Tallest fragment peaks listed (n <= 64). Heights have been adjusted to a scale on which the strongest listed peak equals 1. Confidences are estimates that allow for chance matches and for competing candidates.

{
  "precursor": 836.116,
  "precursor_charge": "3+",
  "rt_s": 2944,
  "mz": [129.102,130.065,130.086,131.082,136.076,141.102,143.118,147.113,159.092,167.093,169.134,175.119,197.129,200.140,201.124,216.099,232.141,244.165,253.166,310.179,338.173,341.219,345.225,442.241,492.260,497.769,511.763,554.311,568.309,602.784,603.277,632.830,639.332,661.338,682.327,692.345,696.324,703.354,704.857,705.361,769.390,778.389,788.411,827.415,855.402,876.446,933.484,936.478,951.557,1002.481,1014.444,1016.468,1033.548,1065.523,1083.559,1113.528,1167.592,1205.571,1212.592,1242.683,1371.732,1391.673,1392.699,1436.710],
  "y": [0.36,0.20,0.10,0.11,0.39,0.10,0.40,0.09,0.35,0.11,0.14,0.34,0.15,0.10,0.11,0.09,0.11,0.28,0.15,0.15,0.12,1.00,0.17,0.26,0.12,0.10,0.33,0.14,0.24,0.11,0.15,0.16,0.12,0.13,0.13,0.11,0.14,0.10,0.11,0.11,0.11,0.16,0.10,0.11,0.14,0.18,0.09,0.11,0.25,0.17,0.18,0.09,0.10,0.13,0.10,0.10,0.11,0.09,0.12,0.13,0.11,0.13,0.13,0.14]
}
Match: LRDK[Carboxymethyl]QWHLEGSFPVLATEPPK - 55% / something unlisted - 45%
Observed mass: 2505.326 Da
Assigned peaks: y3 at 341.219, y1-H2O at 129.102, W immonium at 159.092, b7²⁺ at 511.763, y2 at 244.165, y9 at 951.557, b8²⁺ at 568.309, b14²⁺ at 876.446, b12²⁺ at 778.389, b9²⁺ at 632.830, b2-NH3 at 253.166, y12 at 1242.683, b10²⁺ at 661.338, b11-NH3 at 1391.673, b12-H2O²⁺ at 769.390, b11²⁺+i at 705.361, b11²⁺ at 704.857, y13 at 1371.732, b18²⁺ at 1083.559, y1-NH3 at 130.086, y1 at 147.113

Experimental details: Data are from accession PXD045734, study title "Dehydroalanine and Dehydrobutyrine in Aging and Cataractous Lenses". Material from Homo sapiens was analysed. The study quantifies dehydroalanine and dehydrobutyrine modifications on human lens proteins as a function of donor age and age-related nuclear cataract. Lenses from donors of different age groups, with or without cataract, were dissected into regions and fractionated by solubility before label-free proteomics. Sample details: material: lens fiber cells; extract: urea-insoluble fraction; lens region: inner nucleus. Proteolytic enzyme: trypsin. Recorded with HCD fragmentation (instrument: Q Exactive).